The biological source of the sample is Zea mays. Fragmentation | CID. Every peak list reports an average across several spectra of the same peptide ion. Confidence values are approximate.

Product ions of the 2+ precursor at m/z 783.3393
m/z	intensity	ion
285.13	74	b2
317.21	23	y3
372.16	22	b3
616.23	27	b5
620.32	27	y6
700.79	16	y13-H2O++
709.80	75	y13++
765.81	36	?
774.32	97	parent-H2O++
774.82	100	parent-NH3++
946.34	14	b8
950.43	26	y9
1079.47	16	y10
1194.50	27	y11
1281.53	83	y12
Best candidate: FHSDESNESTDGLK
Confidence: high, 99%
Runners-up: nothing close
Monoisotopic mass: 1564.6641 Da
Explained intensity: 95%
Residues the ladder does not order: S6-E8, S9-D11, G12-K14